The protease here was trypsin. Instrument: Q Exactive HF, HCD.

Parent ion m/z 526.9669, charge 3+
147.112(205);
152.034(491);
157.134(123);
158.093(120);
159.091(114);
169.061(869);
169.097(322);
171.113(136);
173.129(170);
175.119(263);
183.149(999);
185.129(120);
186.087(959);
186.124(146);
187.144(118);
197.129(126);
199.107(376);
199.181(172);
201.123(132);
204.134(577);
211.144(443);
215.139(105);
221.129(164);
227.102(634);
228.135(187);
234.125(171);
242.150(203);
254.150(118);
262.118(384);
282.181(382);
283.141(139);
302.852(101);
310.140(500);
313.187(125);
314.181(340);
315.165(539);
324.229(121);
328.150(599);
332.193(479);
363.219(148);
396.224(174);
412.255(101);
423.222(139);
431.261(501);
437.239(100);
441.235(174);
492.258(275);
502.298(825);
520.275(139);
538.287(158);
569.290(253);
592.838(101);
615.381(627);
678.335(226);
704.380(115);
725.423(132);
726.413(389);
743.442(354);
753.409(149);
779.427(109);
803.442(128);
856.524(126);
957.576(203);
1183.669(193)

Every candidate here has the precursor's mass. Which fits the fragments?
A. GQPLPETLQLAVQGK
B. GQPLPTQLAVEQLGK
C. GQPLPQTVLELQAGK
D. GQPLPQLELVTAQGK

Answer: A
b and y ions matched in the spectrum: 13 for A, 6 for B, 6 for C and 7 for D.

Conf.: almost certain
Fragment ions:
ion	m/z
y1	147.112
y2	204.134
y3	332.193
y4	431.261
y5	502.298
y6	615.381
y7	743.442
y8	856.524
y9	957.576
y11	1183.669
b2	186.087
b3	283.141
b4	396.224
y2-H2O	186.124
y3-H2O	314.181
y3-NH3	315.165
y7-NH3	726.413
b2-NH3	169.061
a2	158.093
internal LA-CO	157.134
internal AV	171.113
internal PL-CO	183.149
internal LA	185.129
internal TL-CO	187.144
internal TL-H2O	197.129
internal PE-CO	199.107
internal PL	211.144
internal TL	215.139
internal PE	227.102
internal VQ	228.135
internal LQ	242.150
internal PET-H2O	310.140
internal QLA	313.187
internal PET	328.150
internal QLAV	412.255
internal PLPE	437.239
internal LPET	441.235
internal PLPET	538.287
internal PETLQ	569.290